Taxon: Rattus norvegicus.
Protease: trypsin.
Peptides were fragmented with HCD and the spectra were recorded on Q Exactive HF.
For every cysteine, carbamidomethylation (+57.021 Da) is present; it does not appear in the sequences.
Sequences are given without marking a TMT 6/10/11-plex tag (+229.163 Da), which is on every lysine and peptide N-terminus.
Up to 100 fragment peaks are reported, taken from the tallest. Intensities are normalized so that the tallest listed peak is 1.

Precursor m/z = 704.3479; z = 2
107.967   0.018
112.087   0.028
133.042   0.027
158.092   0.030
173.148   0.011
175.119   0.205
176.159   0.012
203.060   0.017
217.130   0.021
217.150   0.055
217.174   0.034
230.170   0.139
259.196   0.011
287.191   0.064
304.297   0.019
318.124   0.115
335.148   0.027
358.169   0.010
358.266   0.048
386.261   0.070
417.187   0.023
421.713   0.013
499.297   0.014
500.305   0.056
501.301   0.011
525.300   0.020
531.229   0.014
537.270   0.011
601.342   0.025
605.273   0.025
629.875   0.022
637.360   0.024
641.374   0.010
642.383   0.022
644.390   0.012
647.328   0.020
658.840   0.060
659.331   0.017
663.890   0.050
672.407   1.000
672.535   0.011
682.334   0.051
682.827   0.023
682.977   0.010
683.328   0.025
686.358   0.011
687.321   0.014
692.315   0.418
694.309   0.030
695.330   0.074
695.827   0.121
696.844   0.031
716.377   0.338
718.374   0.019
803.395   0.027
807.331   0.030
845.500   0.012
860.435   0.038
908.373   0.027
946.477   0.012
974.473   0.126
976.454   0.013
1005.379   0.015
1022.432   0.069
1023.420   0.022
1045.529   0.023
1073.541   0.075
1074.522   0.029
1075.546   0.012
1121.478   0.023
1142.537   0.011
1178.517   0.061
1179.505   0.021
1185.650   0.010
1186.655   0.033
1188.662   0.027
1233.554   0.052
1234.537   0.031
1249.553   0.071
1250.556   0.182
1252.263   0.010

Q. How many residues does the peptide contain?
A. 11 residues in total.

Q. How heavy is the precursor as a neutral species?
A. 1406.681 Da, obtained as 2 × (m/z − 1.00728).

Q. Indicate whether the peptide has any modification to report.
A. Negative.

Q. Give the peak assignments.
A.
- y1, 175.119
- y2, 335.148
- y5, 605.273
- y6, 692.315
- y7, 807.331
- y8, 908.373
- y9, 1022.432
- b1, 287.191
- b2, 386.261
- b3, 500.305
- b4, 601.342
- b5, 716.377
- b6, 803.395
- b7, 860.435
- b8, 974.473
- b9, 1073.541
- b10, 1233.554
- y1-NH3, 158.092
- y2-NH3, 318.124
- y3-NH3, 417.187
- y4-NH3, 531.229
- a1, 259.196
- a2, 358.266
- a8, 946.477
- precursor-H2O²⁺, 695.330
- precursor-NH3²⁺, 695.827
- internal-SGNV, 358.169
- imm R-NH3, 112.087
- imm C(cam), 133.042
- intact tag, 230.170

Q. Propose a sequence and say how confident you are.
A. GVNTDSGNVCR (prob. 0.99)

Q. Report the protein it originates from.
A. Xaa-Pro dipeptidase (Pepd, Q5I0D7), residues 149 to 159.

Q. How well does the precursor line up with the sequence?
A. By calculation the m/z is 704.3460, which means an error of +2.6 ppm.

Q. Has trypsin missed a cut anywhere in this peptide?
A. No missed sites.